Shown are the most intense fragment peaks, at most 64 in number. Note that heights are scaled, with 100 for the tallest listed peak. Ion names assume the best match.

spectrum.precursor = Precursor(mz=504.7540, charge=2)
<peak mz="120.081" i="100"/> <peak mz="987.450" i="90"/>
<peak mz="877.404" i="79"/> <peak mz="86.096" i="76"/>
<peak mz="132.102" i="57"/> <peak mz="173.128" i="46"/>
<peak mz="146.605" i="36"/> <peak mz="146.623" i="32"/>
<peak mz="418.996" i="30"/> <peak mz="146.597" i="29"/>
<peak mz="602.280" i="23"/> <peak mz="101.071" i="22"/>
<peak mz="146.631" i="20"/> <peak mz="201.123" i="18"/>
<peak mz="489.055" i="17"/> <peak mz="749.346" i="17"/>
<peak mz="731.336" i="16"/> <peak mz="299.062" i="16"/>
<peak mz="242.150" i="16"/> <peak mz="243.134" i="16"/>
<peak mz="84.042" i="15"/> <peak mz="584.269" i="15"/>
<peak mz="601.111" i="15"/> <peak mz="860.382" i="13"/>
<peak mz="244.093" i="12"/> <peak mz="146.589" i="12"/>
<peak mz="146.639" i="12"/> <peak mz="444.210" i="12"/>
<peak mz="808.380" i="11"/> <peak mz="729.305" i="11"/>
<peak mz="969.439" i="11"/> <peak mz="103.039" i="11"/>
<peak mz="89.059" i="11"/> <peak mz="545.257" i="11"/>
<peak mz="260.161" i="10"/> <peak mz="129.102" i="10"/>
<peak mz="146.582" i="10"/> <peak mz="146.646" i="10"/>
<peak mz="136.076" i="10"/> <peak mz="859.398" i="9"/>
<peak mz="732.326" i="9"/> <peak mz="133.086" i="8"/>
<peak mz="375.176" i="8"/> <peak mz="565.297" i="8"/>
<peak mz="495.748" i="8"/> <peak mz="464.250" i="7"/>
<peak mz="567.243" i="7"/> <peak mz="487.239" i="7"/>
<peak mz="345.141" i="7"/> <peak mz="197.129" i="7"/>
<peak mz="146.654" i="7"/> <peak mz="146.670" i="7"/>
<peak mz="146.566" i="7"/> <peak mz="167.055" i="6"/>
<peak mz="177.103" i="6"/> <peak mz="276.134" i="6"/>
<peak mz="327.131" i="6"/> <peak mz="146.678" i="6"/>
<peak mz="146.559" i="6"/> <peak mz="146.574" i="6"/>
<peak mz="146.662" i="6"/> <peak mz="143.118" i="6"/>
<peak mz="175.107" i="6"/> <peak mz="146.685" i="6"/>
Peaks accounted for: [(132.102, "y1+ +L"), (260.161, "y2+ +Q"), (464.250, "y4+ +GF"), (565.297, "y5+ +T"), (808.380, "y7+ +NE"), (201.123, "b2+ +TV"), (444.210, "b4+ +NE"), (545.257, "b5+ +T"), (602.280, "b6+ +G"), (749.346, "b7+ +F"), (877.404, "b8+ +Q"), (242.150, "y2-H2O+"), (243.134, "y2-NH3+"), (584.269, "b6-H2O+"), (731.336, "b7-H2O+"), (732.326, "b7-NH3+"), (859.398, "b8-H2O+"), (860.382, "b8-NH3+"), (173.128, "a2+"), (495.748, "p-H2O++"), (244.093, "NE internal"), (276.134, "FQ internal"), (327.131, "NET-H2O internal"), (345.141, "NET internal"), (86.096, "imm L/I"), (101.071, "imm Q"), (120.081, "imm F")]
Candidate: TVNETGFQL
Probability correct: 99%
Other possibilities: -
Modified residues: none; Monoisotopic mass: 1007.4924 Da; Share of listed intensity explained: 55%; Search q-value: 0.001; Order not fixed by the main ion series: T1-V2, N3-E4

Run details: organism=Homo sapiens. Sample conditions: run type: fraction series; strain: SK-N-MC expressing HLA-A*02:01; material: cells; health: Ewing sarcoma; treatment: untreated; extract: HLA class I peptides (bb7.2 immunoprecipitation); fraction: 1. No digest: the peptides were measured without adding a protease. Instrument used: Orbitrap Fusion.